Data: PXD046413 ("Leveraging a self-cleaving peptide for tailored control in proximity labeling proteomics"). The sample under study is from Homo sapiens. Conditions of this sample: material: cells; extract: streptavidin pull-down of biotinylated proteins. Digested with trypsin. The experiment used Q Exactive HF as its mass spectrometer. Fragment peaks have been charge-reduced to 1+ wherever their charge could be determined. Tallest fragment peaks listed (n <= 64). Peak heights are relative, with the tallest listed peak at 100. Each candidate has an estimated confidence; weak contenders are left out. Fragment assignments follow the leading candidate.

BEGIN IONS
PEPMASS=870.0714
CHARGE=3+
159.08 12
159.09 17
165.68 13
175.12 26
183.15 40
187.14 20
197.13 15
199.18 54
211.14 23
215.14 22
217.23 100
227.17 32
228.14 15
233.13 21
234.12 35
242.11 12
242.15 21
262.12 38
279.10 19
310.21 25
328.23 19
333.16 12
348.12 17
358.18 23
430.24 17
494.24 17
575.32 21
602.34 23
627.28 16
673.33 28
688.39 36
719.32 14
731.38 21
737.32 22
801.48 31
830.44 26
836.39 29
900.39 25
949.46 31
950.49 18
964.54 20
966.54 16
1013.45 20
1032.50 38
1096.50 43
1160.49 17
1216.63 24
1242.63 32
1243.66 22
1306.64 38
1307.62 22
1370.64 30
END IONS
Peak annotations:
175.12 → y1 +R
494.24 → y4 +M(ox)TA
737.32 → y6 +QD
900.39 → y7 +Y
1160.49 → y9 +M(ox)L
1370.64 → y11 +PI
262.12 → b2 +NF
333.16 → b3 +A
430.24 → y4-CH4SO
673.33 → y6-CH4SO
836.39 → y7-CH4SO
1096.50 → y9-CH4SO
1306.64 → y11-CH4SO
234.12 → a2
Plausible peptides:
#1 NFADTLGYNIEPIM(ox)LYQDM(ox)TAR (prob. 0.90)
Modified residues: oxidation on M14 and oxidation on M19
Elemental formula: C114H174N28O38S2
Calculated monoisotopic mass: 2607.1985 Da
Backbone bonds with an ion: 8 of 21
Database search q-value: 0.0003
From protein: von Willebrand factor A domain-containing protein 8 (VWA8, A3KMH1)
Protein positions: 459-480
Organism: Homo sapiens
Observed mass: 2607.192 Da